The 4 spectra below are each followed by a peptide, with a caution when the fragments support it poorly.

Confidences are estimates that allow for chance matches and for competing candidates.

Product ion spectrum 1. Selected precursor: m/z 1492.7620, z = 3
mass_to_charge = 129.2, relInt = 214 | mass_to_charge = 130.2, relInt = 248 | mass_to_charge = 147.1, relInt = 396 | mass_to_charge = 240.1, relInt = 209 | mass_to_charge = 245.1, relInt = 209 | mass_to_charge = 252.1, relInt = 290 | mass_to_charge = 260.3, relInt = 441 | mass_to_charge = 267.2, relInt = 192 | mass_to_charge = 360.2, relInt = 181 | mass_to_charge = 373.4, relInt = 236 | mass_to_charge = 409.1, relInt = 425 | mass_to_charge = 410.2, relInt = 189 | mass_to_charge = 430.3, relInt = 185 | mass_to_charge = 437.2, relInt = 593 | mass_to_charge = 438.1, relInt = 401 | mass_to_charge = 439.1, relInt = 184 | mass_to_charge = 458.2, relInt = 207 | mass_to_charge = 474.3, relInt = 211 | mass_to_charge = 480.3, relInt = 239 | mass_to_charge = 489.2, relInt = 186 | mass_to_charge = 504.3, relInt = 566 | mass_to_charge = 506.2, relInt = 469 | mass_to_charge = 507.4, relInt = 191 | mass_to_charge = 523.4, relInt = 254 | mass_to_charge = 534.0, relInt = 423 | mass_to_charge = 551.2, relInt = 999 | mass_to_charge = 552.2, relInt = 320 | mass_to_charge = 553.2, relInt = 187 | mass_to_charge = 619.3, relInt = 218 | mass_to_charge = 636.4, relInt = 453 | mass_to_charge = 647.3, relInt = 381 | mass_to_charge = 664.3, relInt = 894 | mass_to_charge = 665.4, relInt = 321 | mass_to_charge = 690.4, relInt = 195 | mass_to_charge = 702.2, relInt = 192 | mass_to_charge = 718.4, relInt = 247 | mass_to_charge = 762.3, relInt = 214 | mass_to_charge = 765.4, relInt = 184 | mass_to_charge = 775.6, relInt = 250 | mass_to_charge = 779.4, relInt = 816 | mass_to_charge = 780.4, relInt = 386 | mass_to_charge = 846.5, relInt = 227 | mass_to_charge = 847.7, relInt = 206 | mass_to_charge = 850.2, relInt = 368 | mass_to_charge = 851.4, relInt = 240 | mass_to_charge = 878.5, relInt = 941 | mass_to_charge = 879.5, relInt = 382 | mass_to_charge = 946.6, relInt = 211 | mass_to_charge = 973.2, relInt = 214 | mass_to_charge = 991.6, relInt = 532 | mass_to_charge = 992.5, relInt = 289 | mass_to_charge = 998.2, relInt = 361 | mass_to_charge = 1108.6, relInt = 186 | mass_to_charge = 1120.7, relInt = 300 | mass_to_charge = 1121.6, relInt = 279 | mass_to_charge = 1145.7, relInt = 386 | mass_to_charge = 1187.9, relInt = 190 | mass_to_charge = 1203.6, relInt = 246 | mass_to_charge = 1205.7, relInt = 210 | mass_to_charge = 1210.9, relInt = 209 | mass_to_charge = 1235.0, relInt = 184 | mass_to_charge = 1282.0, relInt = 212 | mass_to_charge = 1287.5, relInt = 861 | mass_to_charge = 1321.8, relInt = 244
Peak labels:
  147.1 y1
  260.3 y2
  373.4 y3
  504.3 y4
  846.5 y7
  437.2 b4
  551.2 b5
  664.3 b6
  779.4 b7
  878.5 b8
  991.6 b9
  1120.7 b10
  129.2 y1-H2O
  647.3 b6-NH3
  552.2 b5 13C
  665.4 b6 13C
  780.4 b7 13C
  879.5 b8 13C
  992.5 b9 13C
Proposed sequence: LGEHNIDVLEGNEQFINAAKIITHPNFNGNTLDNDIMLIK with an M+1 precursor (50%); LGEHNIDVLEGNEQ[Deamidated]FINAAKIITHPNFNGNTLDNDIMLIK (10%); LGEHNIDVLEGNEQFINAAKIITHPNFN[Deamidated]GNTLDNDIMLIK (10%); LGEHNIDVLEGN[Deamidated]EQFINAAKIITHPNFNGNTLDNDIMLIK (5%); none of these (25%)

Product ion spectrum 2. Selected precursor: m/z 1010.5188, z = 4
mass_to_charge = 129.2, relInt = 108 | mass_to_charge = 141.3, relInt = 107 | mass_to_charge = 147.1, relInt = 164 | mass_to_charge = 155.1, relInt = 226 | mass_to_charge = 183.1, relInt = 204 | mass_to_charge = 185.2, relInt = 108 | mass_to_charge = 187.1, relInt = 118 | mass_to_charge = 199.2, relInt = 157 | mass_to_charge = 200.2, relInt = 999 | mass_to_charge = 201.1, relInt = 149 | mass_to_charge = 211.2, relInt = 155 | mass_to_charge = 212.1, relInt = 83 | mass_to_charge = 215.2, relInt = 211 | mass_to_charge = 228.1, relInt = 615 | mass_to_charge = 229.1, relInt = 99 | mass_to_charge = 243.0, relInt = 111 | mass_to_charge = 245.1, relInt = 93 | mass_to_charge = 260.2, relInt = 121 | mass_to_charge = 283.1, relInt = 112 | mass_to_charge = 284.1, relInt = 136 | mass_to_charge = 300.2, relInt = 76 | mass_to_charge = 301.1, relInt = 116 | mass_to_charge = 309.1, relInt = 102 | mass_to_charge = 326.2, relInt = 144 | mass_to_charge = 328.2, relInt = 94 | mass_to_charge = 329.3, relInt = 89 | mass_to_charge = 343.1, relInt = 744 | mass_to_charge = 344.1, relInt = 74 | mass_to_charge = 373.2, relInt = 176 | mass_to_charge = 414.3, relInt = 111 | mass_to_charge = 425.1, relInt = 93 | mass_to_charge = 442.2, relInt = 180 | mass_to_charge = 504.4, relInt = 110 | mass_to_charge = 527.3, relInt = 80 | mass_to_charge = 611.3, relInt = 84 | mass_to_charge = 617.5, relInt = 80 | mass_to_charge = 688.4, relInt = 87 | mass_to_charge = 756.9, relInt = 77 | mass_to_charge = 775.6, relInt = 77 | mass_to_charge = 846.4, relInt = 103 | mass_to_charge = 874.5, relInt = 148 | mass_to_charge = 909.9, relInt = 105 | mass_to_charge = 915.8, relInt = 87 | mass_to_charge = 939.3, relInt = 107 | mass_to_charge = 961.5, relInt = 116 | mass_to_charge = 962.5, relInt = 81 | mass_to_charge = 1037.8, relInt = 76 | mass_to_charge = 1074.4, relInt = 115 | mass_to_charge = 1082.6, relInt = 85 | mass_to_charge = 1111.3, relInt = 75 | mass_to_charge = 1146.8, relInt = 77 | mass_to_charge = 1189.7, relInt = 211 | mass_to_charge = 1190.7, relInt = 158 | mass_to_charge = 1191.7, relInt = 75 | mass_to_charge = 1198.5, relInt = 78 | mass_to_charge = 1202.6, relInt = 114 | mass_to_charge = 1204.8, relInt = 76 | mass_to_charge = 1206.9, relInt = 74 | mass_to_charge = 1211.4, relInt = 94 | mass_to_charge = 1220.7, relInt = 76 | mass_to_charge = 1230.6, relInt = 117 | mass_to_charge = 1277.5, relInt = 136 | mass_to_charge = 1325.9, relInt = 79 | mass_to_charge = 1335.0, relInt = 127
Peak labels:
  147.1 y1
  260.2 y2
  373.2 y3
  187.1 y3++
  504.4 y4
  617.5 y5
  309.1 y5++
  846.4 y7
  961.5 y8
  1074.4 y9
  909.9 y16++
  1277.5 y23++
  228.1 b2
  343.1 b3
  442.2 b4
  1111.3 b20++
  129.2 y1-H2O
  211.2 b2-NH3
  326.2 b3-NH3
  200.2 a2
  527.3 a5
  962.5 y8 13C
Proposed sequence: NIDVLEGNEQFINAAKIITHPNFNGNTLDNDIMLIK (90%)
PTMs: none | Formula: C178H284N48O57S | Calculated monoisotopic mass: 4038.0521 Da | Precursor error: -1.5 ppm | Bond coverage: 13 of 35 | Taxon: Sus scrofa | Residues the ladder does not order: N1-I2, L5-N13, A14-H20, P21-T27, N30-D31

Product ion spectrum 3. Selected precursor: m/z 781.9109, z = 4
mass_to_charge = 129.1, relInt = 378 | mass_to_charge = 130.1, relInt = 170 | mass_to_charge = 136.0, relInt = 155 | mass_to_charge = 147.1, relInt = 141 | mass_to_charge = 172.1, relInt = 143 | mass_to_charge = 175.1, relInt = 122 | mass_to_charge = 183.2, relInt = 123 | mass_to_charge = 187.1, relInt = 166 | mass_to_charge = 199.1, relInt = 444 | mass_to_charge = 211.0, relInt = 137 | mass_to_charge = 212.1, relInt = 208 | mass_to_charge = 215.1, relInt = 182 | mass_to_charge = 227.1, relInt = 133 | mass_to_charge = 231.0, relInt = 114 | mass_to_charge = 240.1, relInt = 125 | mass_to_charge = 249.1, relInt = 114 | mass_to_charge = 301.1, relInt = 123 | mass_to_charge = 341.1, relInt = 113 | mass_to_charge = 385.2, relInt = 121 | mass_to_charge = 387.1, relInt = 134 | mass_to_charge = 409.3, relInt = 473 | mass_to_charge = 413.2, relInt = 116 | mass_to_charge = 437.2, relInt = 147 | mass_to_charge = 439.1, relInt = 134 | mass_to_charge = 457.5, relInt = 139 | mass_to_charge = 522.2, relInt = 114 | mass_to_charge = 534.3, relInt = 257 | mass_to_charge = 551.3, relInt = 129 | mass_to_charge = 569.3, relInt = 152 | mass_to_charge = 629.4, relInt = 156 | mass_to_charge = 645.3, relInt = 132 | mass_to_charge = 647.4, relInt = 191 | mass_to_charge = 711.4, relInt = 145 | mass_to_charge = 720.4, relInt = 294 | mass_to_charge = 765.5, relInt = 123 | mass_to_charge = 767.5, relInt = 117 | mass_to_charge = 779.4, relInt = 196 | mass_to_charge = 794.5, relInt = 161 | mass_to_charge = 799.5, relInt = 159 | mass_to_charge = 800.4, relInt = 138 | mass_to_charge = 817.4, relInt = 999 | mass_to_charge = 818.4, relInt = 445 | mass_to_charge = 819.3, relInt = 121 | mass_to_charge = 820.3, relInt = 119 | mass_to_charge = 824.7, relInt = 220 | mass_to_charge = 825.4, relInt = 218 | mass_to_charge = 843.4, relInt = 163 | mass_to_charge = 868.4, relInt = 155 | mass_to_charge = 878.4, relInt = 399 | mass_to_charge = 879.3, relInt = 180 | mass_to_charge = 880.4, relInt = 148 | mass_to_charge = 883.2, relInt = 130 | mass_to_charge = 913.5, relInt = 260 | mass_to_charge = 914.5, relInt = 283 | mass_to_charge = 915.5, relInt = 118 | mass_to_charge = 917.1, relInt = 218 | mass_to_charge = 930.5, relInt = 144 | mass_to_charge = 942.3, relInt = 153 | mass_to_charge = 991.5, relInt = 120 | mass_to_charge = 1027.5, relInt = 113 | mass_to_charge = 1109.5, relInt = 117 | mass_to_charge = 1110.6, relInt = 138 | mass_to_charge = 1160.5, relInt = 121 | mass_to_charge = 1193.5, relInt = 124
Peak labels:
  175.1 y1
  385.2 y3
  522.2 y4
  720.4 y6
  817.4 y7
  409.3 y7++
  930.5 y8
  1160.5 y10
  843.4 b8
  942.3 b9
  767.5 b15++
  824.7 b16++
  917.1 b18++
  799.5 y7-H2O
  913.5 y8-NH3
  240.1 b2-H2O
  301.1 a3
  136.0 imm Y
  818.4 y7 13C
Proposed sequence: KEAAENSLVAYKAASDIAMTELPPTHPIR with an M+1 precursor (90%)
PTMs: none | Formula: C137H223N37O44S | Calculated monoisotopic mass: 3122.6070 Da | Bond coverage: 12 of 28 | Taxon: Rattus norvegicus | Residues the ladder does not order: K1-L8, A10-S15, I17-A18, T20-E21, P24-T25, P27-I28

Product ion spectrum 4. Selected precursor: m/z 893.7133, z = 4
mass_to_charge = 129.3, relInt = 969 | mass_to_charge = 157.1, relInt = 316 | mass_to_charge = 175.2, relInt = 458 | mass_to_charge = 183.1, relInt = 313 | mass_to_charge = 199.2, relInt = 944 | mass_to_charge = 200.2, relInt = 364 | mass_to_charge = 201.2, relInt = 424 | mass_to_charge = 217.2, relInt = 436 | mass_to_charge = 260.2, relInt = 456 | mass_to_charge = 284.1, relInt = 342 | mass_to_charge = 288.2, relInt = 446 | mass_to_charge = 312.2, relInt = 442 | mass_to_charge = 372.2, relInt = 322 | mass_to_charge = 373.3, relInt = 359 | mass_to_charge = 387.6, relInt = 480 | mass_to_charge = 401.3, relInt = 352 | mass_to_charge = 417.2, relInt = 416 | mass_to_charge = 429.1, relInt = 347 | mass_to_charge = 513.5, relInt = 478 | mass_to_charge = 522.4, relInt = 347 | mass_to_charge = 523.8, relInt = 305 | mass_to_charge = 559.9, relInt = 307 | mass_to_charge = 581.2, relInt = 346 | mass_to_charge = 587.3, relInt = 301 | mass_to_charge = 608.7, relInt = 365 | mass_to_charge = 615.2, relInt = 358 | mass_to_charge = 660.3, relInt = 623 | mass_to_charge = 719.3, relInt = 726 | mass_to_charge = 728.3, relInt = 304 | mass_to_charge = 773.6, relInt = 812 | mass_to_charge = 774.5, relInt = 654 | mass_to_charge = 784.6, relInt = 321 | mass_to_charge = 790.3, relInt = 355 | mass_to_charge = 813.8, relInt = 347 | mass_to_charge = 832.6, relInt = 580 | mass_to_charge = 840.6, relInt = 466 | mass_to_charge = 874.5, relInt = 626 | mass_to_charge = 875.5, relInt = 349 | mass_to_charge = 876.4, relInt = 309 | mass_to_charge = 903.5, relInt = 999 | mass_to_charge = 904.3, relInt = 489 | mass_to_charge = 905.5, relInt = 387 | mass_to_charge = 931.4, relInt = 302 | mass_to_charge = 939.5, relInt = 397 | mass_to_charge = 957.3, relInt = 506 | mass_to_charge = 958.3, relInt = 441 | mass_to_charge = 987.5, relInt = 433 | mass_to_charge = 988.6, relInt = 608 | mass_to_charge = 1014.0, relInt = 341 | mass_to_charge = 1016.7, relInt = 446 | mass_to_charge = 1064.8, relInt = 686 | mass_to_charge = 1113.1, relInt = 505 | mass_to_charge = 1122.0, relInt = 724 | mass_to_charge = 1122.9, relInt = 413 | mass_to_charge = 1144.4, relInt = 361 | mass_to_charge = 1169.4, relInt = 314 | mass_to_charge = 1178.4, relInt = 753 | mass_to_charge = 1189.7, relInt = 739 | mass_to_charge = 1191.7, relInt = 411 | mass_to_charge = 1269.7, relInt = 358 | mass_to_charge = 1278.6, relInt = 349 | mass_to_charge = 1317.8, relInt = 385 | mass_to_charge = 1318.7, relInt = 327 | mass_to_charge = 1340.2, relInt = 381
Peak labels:
  175.2 y1
  288.2 y2
  401.3 y3
  660.3 y5
  773.6 y6
  987.5 y8
  1189.7 y10
  1317.8 y11
  957.3 y16++
  1014.0 y17++
  1122.0 y19++
  1178.4 y20++
  1278.6 y22++
  832.6 b8
  903.5 b9
  1016.7 b10
  1191.7 b22++
  904.3 b9 13C
  1318.7 y11 13C
Proposed sequence: LAKAAFDDAIAELDTLSEESYKDSTLIMQLLR with an M+1 precursor (95%)
PTMs: none | Formula: C157H256N38O54S | Calculated monoisotopic mass: 3569.8175 Da | Bond coverage: 15 of 31 | Taxon: Rattus norvegicus | Residues the ladder does not order: L1-D8, A11-E12, D14-T15, S17-Y21, D23-S24, T25-L26, M28-Q29

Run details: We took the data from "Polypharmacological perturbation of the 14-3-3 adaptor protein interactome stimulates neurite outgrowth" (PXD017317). Organism of origin: Rattus norvegicus. Enzyme used for proteolysis: trypsin. The instrument in this experiment was Orbitrap Fusion. Fragment m/z values are accurate only to about 0.5.